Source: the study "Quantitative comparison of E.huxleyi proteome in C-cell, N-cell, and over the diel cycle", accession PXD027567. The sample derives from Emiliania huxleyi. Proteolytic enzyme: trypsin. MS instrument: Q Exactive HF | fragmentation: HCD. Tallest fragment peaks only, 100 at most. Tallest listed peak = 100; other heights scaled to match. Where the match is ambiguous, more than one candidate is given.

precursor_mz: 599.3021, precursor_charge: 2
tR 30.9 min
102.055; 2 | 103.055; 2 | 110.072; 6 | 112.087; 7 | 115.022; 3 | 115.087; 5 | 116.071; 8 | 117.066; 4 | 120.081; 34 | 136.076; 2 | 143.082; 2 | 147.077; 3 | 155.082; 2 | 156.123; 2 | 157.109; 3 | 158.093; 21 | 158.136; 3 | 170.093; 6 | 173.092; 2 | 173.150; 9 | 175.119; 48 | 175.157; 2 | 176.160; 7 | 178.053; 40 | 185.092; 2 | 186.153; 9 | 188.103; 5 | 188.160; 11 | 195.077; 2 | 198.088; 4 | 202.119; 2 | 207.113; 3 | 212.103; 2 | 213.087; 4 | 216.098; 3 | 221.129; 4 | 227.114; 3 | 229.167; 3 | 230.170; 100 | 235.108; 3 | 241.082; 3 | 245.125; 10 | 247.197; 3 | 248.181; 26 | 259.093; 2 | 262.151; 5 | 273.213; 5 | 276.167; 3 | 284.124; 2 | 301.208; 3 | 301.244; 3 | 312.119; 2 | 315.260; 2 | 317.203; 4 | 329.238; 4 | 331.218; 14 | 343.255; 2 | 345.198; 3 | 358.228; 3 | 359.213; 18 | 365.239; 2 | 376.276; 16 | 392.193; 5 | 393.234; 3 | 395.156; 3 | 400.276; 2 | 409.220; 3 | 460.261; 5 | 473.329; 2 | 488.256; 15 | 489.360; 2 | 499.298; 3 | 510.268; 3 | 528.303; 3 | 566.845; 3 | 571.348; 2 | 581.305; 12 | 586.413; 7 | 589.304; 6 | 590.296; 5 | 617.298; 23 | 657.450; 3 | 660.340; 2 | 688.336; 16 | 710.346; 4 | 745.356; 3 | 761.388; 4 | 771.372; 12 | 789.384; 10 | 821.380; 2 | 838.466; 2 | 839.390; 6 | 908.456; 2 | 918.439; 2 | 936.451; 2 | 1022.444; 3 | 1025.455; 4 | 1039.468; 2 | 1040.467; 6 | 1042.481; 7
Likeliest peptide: [+229.1629]-EEEATFSR
Posterior probability: 99%
Modifications: a TMT 6/10/11-plex tag on the N-terminus
Elemental formula: C48[13C]4H81N12[15N]O19
Intensity explained: 56%
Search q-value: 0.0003
Measured neutral mass: 1196.590 Da
Order not shown by the fragments: none
Peaks accounted for: 102.06 (E immonium); 112.09 (R-NH3 immonium); 120.08 (F immonium); 157.11 (y1-H2O); 158.09 (y1-NH3); 175.12 (y1); 230.17 (whole tag); 245.13 (y2-NH3); 262.15 (y2); 331.22 (a1); 359.21 (b1); 392.19 (y3-NH3); 409.22 (y3); 460.26 (a2); 488.26 (b2); 510.27 (y4); 581.31 (y5); 589.30 (a3); 590.30 (parent-H2O^2); 617.30 (b3); 660.34 (a4); 688.34 (b4); 710.35 (y6); 761.39 (a5); 771.37 (b5-H2O); 789.38 (b5); 821.38 (y7-H2O); 839.39 (y7); 908.46 (a6); 918.44 (b6-H2O); 936.45 (b6)